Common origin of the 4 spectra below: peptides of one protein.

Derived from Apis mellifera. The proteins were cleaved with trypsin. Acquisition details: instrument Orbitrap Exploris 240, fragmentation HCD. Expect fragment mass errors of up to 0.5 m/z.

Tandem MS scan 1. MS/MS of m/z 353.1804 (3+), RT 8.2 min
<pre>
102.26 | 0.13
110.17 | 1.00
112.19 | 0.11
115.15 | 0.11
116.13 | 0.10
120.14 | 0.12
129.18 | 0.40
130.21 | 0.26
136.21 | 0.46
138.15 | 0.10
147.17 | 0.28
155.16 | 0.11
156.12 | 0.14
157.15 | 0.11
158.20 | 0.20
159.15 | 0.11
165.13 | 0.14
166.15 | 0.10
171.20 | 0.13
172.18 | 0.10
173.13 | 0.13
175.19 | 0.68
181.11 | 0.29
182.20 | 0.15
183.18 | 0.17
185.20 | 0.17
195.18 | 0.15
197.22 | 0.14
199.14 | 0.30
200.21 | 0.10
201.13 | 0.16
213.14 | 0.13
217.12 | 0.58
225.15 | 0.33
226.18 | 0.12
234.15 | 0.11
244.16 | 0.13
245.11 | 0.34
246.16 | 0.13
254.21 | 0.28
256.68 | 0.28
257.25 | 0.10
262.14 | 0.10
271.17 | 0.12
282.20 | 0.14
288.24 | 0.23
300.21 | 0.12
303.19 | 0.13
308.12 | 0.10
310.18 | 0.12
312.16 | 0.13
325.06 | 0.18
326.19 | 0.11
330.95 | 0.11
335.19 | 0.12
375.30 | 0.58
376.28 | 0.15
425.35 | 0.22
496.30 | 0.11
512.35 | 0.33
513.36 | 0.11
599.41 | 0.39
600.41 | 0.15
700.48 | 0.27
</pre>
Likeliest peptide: IDETSHSLR
Certainty: 99%
Matched peaks:
<pre>
102.26 | 0.13 <n/a>
110.17 | 1.00 <imm. H>
112.19 | 0.11 <n/a>
115.15 | 0.11 <n/a>
116.13 | 0.10 <n/a>
120.14 | 0.12 <n/a>
129.18 | 0.40 <n/a>
130.21 | 0.26 <n/a>
136.21 | 0.46 <n/a>
138.15 | 0.10 <n/a>
147.17 | 0.28 <n/a>
155.16 | 0.11 <n/a>
156.12 | 0.14 <n/a>
157.15 | 0.11 <n/a>
158.20 | 0.20 <y1-NH3>
159.15 | 0.11 <n/a>
165.13 | 0.14 <n/a>
166.15 | 0.10 <n/a>
171.20 | 0.13 <n/a>
172.18 | 0.10 <n/a>
173.13 | 0.13 <n/a>
175.19 | 0.68 <y1>
181.11 | 0.29 <n/a>
182.20 | 0.15 <n/a>
183.18 | 0.17 <n/a>
185.20 | 0.17 <n/a>
195.18 | 0.15 <n/a>
197.22 | 0.14 <n/a>
199.14 | 0.30 <n/a>
200.21 | 0.10 <n/a>
201.13 | 0.16 <n/a>
213.14 | 0.13 <n/a>
217.12 | 0.58 <n/a>
225.15 | 0.33 <n/a>
226.18 | 0.12 <n/a>
234.15 | 0.11 <n/a>
244.16 | 0.13 <n/a>
245.11 | 0.34 <n/a>
246.16 | 0.13 <n/a>
254.21 | 0.28 <n/a>
256.68 | 0.28 <y4++>
257.25 | 0.10 <n/a>
262.14 | 0.10 <n/a>
271.17 | 0.12 <n/a>
282.20 | 0.14 <n/a>
288.24 | 0.23 <y2>
300.21 | 0.12 <y5++>
303.19 | 0.13 <n/a>
308.12 | 0.10 <n/a>
310.18 | 0.12 <n/a>
312.16 | 0.13 <n/a>
325.06 | 0.18 <n/a>
326.19 | 0.11 <n/a>
330.95 | 0.11 <n/a>
335.19 | 0.12 <n/a>
375.30 | 0.58 <y3>
376.28 | 0.15 <y3 isotope>
425.35 | 0.22 <n/a>
496.30 | 0.11 <n/a>
512.35 | 0.33 <y4>
513.36 | 0.11 <y4 isotope>
599.41 | 0.39 <y5>
600.41 | 0.15 <y5 isotope>
700.48 | 0.27 <y6>
</pre>

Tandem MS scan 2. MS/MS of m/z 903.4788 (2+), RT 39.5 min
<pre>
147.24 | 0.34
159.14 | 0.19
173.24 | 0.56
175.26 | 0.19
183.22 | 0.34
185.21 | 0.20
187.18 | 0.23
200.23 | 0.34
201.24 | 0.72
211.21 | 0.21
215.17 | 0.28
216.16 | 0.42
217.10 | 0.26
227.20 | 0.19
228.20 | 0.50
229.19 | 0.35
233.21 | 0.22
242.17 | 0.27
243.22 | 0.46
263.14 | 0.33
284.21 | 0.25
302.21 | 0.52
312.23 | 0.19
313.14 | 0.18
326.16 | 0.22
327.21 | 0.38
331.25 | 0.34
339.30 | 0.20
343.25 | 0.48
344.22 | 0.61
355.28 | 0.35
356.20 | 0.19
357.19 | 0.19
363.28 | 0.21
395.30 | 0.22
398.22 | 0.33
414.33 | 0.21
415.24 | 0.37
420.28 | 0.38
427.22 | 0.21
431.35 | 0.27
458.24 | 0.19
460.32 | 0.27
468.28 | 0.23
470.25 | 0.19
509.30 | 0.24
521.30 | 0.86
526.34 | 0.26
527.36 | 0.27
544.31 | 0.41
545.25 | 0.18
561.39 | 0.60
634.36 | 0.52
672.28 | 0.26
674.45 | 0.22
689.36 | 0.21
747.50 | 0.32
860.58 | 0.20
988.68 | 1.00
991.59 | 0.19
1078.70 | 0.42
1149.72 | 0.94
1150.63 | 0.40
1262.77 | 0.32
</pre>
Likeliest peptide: SLTNQIASSTEITEALK
Certainty: 99%
Matched peaks:
<pre>
147.24 | 0.34 <y1>
159.14 | 0.19 <n/a>
173.24 | 0.56 <a2>
175.26 | 0.19 <n/a>
183.22 | 0.34 <b2-H2O>
185.21 | 0.20 <n/a>
187.18 | 0.23 <n/a>
200.23 | 0.34 <n/a>
201.24 | 0.72 <b2>
211.21 | 0.21 <n/a>
215.17 | 0.28 <n/a>
216.16 | 0.42 <n/a>
217.10 | 0.26 <n/a>
227.20 | 0.19 <n/a>
228.20 | 0.50 <n/a>
229.19 | 0.35 <n/a>
233.21 | 0.22 <n/a>
242.17 | 0.27 <y2-H2O>
243.22 | 0.46 <n/a>
263.14 | 0.33 <n/a>
284.21 | 0.25 <b3-H2O>
302.21 | 0.52 <b3>
312.23 | 0.19 <n/a>
313.14 | 0.18 <n/a>
326.16 | 0.22 <n/a>
327.21 | 0.38 <n/a>
331.25 | 0.34 <y3>
339.30 | 0.20 <n/a>
343.25 | 0.48 <n/a>
344.22 | 0.61 <n/a>
355.28 | 0.35 <n/a>
356.20 | 0.19 <n/a>
357.19 | 0.19 <n/a>
363.28 | 0.21 <n/a>
395.30 | 0.22 <n/a>
398.22 | 0.33 <b4-H2O>
414.33 | 0.21 <n/a>
415.24 | 0.37 <n/a>
420.28 | 0.38 <n/a>
427.22 | 0.21 <n/a>
431.35 | 0.27 <n/a>
458.24 | 0.19 <n/a>
460.32 | 0.27 <y4>
468.28 | 0.23 <n/a>
470.25 | 0.19 <n/a>
509.30 | 0.24 <n/a>
521.30 | 0.86 <n/a>
526.34 | 0.26 <b5-H2O>
527.36 | 0.27 <b5-NH3>
544.31 | 0.41 <b5>
545.25 | 0.18 <b5 isotope>
561.39 | 0.60 <y5>
634.36 | 0.52 <n/a>
672.28 | 0.26 <n/a>
674.45 | 0.22 <y6>
689.36 | 0.21 <n/a>
747.50 | 0.32 <n/a>
860.58 | 0.20 <n/a>
988.68 | 1.00 <n/a>
991.59 | 0.19 <y9>
1078.70 | 0.42 <y10>
1149.72 | 0.94 <y11>
1150.63 | 0.40 <y11 isotope>
1262.77 | 0.32 <y12>
</pre>

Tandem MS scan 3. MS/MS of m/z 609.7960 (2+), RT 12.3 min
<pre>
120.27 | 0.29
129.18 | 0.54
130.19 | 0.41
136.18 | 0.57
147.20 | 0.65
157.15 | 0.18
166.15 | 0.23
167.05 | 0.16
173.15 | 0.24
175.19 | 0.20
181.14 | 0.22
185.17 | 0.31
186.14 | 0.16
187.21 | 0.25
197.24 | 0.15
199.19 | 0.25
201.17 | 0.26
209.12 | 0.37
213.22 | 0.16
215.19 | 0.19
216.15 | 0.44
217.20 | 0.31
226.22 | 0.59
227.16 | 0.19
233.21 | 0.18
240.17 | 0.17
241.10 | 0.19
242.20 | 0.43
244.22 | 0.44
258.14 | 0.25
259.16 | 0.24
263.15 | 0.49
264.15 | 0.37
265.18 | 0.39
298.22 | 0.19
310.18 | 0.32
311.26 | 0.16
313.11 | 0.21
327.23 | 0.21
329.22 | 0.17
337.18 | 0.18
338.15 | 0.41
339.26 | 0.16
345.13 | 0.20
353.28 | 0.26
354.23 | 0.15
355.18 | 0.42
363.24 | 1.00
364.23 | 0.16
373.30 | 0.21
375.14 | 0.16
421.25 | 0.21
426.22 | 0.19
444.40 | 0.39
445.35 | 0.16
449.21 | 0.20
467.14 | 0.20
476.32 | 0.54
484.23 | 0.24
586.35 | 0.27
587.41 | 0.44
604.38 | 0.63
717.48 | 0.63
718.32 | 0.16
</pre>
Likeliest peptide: ENEEIQISEK
Certainty: 99%
Matched peaks:
<pre>
120.27 | 0.29 <n/a>
129.18 | 0.54 <y1-H2O>
130.19 | 0.41 <n/a>
136.18 | 0.57 <n/a>
147.20 | 0.65 <y1>
157.15 | 0.18 <n/a>
166.15 | 0.23 <n/a>
167.05 | 0.16 <n/a>
173.15 | 0.24 <n/a>
175.19 | 0.20 <n/a>
181.14 | 0.22 <n/a>
185.17 | 0.31 <n/a>
186.14 | 0.16 <n/a>
187.21 | 0.25 <n/a>
197.24 | 0.15 <n/a>
199.19 | 0.25 <n/a>
201.17 | 0.26 <n/a>
209.12 | 0.37 <n/a>
213.22 | 0.16 <n/a>
215.19 | 0.19 <n/a>
216.15 | 0.44 <a2>
217.20 | 0.31 <n/a>
226.22 | 0.59 <n/a>
227.16 | 0.19 <n/a>
233.21 | 0.18 <n/a>
240.17 | 0.17 <n/a>
241.10 | 0.19 <n/a>
242.20 | 0.43 <n/a>
244.22 | 0.44 <b2>
258.14 | 0.25 <n/a>
259.16 | 0.24 <n/a>
263.15 | 0.49 <n/a>
264.15 | 0.37 <n/a>
265.18 | 0.39 <n/a>
298.22 | 0.19 <n/a>
310.18 | 0.32 <n/a>
311.26 | 0.16 <n/a>
313.11 | 0.21 <n/a>
327.23 | 0.21 <n/a>
329.22 | 0.17 <n/a>
337.18 | 0.18 <n/a>
338.15 | 0.41 <n/a>
339.26 | 0.16 <n/a>
345.13 | 0.20 <a3 or y3-H2O>
353.28 | 0.26 <n/a>
354.23 | 0.15 <n/a>
355.18 | 0.42 <b3-H2O>
363.24 | 1.00 <y3>
364.23 | 0.16 <y3 isotope>
373.30 | 0.21 <b3>
375.14 | 0.16 <n/a>
421.25 | 0.21 <n/a>
426.22 | 0.19 <n/a>
444.40 | 0.39 <n/a>
445.35 | 0.16 <n/a>
449.21 | 0.20 <n/a>
467.14 | 0.20 <n/a>
476.32 | 0.54 <y4>
484.23 | 0.24 <b4-H2O>
586.35 | 0.27 <y5-H2O>
587.41 | 0.44 <n/a>
604.38 | 0.63 <y5>
717.48 | 0.63 <y6>
718.32 | 0.16 <y6 isotope>
</pre>

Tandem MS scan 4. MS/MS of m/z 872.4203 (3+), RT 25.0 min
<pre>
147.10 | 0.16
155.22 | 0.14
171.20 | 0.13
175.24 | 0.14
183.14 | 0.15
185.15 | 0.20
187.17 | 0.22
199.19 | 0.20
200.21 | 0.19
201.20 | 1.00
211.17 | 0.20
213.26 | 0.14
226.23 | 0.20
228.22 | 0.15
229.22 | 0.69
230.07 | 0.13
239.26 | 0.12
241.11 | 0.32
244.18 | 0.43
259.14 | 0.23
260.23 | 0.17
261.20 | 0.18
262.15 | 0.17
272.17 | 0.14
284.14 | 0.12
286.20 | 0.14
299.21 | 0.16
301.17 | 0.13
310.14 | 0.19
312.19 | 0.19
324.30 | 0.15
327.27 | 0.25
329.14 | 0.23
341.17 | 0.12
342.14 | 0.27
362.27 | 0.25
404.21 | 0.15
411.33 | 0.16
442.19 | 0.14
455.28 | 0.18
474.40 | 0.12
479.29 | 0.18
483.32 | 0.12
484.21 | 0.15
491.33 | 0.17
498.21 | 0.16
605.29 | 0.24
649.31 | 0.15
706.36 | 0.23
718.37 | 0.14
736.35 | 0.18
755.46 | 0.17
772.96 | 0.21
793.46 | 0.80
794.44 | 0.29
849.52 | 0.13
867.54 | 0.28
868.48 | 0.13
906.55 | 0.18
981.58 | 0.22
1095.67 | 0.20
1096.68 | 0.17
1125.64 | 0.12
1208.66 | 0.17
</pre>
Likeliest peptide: EVISSTHINNIEEENISTNETNK
Certainty: 99%
Matched peaks:
<pre>
147.10 | 0.16 <y1>
155.22 | 0.14 <n/a>
171.20 | 0.13 <n/a>
175.24 | 0.14 <n/a>
183.14 | 0.15 <n/a>
185.15 | 0.20 <n/a>
187.17 | 0.22 <n/a>
199.19 | 0.20 <n/a>
200.21 | 0.19 <n/a>
201.20 | 1.00 <a2>
211.17 | 0.20 <b2-H2O>
213.26 | 0.14 <n/a>
226.23 | 0.20 <n/a>
228.22 | 0.15 <n/a>
229.22 | 0.69 <b2>
230.07 | 0.13 <n/a>
239.26 | 0.12 <n/a>
241.11 | 0.32 <n/a>
244.18 | 0.43 <y2-NH3>
259.14 | 0.23 <n/a>
260.23 | 0.17 <n/a>
261.20 | 0.18 <y2>
262.15 | 0.17 <n/a>
272.17 | 0.14 <n/a>
284.14 | 0.12 <n/a>
286.20 | 0.14 <n/a>
299.21 | 0.16 <n/a>
301.17 | 0.13 <n/a>
310.14 | 0.19 <n/a>
312.19 | 0.19 <n/a>
324.30 | 0.15 <b3-H2O>
327.27 | 0.25 <n/a>
329.14 | 0.23 <n/a>
341.17 | 0.12 <n/a>
342.14 | 0.27 <n/a>
362.27 | 0.25 <y3>
404.21 | 0.15 <n/a>
411.33 | 0.16 <b4-H2O>
442.19 | 0.14 <n/a>
455.28 | 0.18 <n/a>
474.40 | 0.12 <n/a>
479.29 | 0.18 <n/a>
483.32 | 0.12 <n/a>
484.21 | 0.15 <n/a>
491.33 | 0.17 <y4>
498.21 | 0.16 <n/a>
605.29 | 0.24 <y5>
649.31 | 0.15 <n/a>
706.36 | 0.23 <y6>
718.37 | 0.14 <n/a>
736.35 | 0.18 <n/a>
755.46 | 0.17 <n/a>
772.96 | 0.21 <n/a>
793.46 | 0.80 <y7>
794.44 | 0.29 <y7 isotope>
849.52 | 0.13 <b8-H2O>
867.54 | 0.28 <b8>
868.48 | 0.13 <b8 isotope>
906.55 | 0.18 <y8>
981.58 | 0.22 <b9>
1095.67 | 0.20 <b10>
1096.68 | 0.17 <b10 isotope>
1125.64 | 0.12 <n/a>
1208.66 | 0.17 <b11>
</pre>

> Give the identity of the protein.
MATH and LRR domain-containing protein PFE0570w (409395, A0A7M7GS72).